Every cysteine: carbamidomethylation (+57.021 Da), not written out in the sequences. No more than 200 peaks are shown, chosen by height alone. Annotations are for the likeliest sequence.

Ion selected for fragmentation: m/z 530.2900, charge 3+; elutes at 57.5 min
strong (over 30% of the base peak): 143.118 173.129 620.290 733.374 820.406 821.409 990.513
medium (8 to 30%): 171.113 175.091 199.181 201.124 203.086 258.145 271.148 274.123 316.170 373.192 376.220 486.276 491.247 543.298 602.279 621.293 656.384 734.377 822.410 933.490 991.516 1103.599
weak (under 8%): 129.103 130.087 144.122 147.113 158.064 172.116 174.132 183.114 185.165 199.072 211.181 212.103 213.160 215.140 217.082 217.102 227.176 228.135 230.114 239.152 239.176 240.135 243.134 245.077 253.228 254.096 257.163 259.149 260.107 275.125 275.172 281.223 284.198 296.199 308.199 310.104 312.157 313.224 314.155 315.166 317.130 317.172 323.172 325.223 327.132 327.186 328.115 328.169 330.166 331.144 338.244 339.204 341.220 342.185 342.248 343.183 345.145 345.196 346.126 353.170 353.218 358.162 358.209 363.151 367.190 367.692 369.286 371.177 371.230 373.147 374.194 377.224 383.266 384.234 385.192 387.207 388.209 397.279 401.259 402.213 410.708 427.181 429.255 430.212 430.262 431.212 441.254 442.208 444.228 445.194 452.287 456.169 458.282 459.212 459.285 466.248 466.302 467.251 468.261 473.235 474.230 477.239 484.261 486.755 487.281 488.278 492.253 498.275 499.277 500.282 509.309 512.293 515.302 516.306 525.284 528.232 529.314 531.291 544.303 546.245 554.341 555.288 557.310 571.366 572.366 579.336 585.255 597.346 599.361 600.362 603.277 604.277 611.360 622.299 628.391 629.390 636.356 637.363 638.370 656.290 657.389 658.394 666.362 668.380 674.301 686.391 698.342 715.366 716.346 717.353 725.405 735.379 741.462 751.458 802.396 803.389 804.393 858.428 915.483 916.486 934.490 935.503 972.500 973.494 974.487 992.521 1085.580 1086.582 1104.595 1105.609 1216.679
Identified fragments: 147.113 is y1 +K, 275.172 is y2 +Q, 376.220 is y3 +T, 491.247 is y4 +D, 620.290 is y5 +E, 733.374 is y6 +L, 367.190 is y6++, 820.406 is y7 +S, 410.708 is y7++, 933.490 is y8 +I, 990.513 is y9 +G, 1103.599 is y10 +L, 1216.679 is y11 +L, 274.123 is b2 +IC, 373.192 is b3 +V, 486.276 is b4 +L, 599.361 is b5 +L, 656.384 is b6 +G, 129.103 is y1-H2O, 130.087 is y1-NH3, 257.163 is y2-H2O, 258.145 is y2-NH3, 358.209 is y3-H2O, 473.235 is y4-H2O, 602.279 is y5-H2O, 715.366 is y6-H2O, 716.346 is y6-NH3, 802.396 is y7-H2O, 915.483 is y8-H2O, 972.500 is y9-H2O, 486.755 is y9-H2O++, 1085.580 is y10-H2O, 543.298 is y10-H2O++, 468.261 is b4-H2O, 638.370 is b6-H2O, 751.458 is b7-H2O, 345.196 is a3, 458.282 is a4, 571.366 is a5, 628.391 is a6, 143.118 is internal-LG-CO, 171.113 is internal-LG, 173.129 is internal-IS-CO, 183.114 is internal-IS-H2O, 185.165 is internal-VL-CO, 199.072 is internal-DT-H2O, 199.181 is internal-LL-CO, 201.124 is internal-IS, 212.103 is internal-TQ-H2O, 213.160 is internal-VL, 215.140 is internal-LE-CO, 217.082 is internal-DT, 227.176 is internal-LL, 230.114 is internal-TQ, 243.134 is internal-LE, 245.077 is internal-ED, 260.107 is internal-CV, 284.198 is internal-LLG, 312.157 is internal-SLE-H2O, 328.115 is internal-EDT-H2O, 330.166 is internal-SLE, 346.126 is internal-EDT, 358.162 is internal-LED, 371.230 is internal-LGIS, 383.266 is internal-VLLG, 397.279 is internal-LLGI, 445.194 is internal-SLED, 459.212 is internal-LEDT, 144.122 is internal-LG-CO 13C, 172.116 is internal-LG 13C, 174.132 is internal-IS-CO 13C, 259.149 is y2-NH3 13C, 275.125 is b2 13C, 367.692 is y6++ 13C, 374.194 is b3 13C, 377.224 is y3 13C, 459.285 is a4 13C, 487.281 is b4 13C, 492.253 is y4 13C, 572.366 is a5 13C, 600.362 is b5 13C, 603.277 is y5-H2O 13C, 604.277 is y5-H2O 13C2, 621.293 is y5 13C, 622.299 is y5 13C2, 629.390 is a6 13C, 657.389 is b6 13C, 658.394 is b6 13C2, 734.377 is y6 13C, 735.379 is y6 13C2, 821.409 is y7 13C, 822.410 is y7 13C2, 916.486 is y8-H2O 13C, 934.490 is y8 13C, 991.516 is y9 13C, 992.521 is y9 13C2, 1086.582 is y10-H2O 13C, 1104.595 is y10 13C
Rank 1: ICVLLGISLEDTQK
Match probability: 90%
Mods: only the fixed ones | Monoisotopic mass: 1587.8542 Da | Error: -3.8 ppm | Observed mass: 1587.848 Da | Residues whose order the peaks leave open: I1-C2

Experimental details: Derived from Homo sapiens. Fragmentation was done with HCD.